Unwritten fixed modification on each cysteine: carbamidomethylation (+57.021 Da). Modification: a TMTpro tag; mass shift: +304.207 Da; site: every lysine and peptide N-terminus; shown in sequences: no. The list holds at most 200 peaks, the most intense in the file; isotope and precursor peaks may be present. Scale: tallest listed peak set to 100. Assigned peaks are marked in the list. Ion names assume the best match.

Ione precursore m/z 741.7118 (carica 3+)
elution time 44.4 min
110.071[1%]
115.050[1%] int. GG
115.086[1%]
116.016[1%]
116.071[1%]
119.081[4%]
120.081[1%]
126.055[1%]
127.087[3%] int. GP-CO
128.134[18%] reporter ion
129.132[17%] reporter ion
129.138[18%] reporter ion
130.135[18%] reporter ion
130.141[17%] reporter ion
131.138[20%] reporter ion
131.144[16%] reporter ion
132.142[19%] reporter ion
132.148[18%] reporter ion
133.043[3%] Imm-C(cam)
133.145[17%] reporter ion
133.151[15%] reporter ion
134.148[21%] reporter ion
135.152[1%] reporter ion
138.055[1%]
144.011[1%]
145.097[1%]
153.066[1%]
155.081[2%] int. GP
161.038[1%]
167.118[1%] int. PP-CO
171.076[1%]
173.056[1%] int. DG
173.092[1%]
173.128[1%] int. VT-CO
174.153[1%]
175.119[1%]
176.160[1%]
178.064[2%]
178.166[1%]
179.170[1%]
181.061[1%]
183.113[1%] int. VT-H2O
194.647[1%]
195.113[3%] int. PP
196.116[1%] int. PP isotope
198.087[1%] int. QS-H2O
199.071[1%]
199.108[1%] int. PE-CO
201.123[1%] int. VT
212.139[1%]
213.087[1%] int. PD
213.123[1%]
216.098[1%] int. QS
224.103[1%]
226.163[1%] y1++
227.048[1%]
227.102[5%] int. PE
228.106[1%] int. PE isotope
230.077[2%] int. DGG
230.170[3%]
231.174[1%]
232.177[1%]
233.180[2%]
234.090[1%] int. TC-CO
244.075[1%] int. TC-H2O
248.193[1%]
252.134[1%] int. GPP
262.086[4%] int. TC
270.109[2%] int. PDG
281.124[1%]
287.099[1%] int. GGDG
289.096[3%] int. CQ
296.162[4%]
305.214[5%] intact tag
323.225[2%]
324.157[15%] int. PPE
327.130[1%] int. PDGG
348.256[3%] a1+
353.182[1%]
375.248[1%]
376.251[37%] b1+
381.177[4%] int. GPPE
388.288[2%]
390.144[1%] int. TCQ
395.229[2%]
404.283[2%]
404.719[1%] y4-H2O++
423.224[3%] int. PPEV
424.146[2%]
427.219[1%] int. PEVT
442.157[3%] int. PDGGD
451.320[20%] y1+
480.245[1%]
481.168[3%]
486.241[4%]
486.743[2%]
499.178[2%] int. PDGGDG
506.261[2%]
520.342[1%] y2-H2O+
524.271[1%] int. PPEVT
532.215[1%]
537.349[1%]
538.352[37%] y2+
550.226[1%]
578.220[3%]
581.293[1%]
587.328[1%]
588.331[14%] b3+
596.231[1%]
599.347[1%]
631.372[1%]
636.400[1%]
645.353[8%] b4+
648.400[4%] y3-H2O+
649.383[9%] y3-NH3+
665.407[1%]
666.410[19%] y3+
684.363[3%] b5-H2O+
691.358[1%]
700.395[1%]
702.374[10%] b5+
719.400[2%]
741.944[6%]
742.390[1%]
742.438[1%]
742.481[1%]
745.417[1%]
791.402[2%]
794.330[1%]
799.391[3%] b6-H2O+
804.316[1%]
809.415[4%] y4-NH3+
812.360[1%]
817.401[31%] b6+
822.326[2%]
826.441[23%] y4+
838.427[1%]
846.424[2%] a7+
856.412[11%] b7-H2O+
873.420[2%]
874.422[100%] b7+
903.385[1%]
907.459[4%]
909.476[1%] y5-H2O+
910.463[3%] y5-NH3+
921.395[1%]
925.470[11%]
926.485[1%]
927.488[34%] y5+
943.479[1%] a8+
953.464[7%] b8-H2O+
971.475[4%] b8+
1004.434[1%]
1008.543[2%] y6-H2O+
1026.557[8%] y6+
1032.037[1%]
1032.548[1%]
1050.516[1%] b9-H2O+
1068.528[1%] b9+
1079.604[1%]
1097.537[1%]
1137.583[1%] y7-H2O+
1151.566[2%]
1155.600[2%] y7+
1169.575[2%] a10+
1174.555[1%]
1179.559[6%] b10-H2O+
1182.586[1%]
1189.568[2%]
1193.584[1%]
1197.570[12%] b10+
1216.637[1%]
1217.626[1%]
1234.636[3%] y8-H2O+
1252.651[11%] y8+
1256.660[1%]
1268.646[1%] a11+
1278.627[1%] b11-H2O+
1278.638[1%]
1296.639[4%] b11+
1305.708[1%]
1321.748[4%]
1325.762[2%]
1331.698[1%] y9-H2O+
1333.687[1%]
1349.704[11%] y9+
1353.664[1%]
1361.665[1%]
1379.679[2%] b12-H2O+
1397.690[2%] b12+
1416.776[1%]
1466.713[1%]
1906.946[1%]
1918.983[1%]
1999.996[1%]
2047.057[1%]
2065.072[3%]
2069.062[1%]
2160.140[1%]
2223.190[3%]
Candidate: APDGGDGPPEVTCQSK
Chance of being right: 0.99
PTMs: only the fixed ones | Error: +0.1 ppm | Intensity explained: 84% | Cleavages seen: 14 of 15 | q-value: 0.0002 | Protein: Serine/threonine-protein kinase LMTK2 (Lmtk2, D3ZBH5) | Residues: 855-870 | Organism: Rattus norvegicus | Residues the ladder does not order: P2-D3

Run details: Biological source: Rattus norvegicus. Experimental condition: material: hippocampus; time: aged (70 weeks old at start); tmt mix: ethanol gavage and water gavage rats; fraction: 14. The protease here was trypsin. Measured on Q Exactive HF.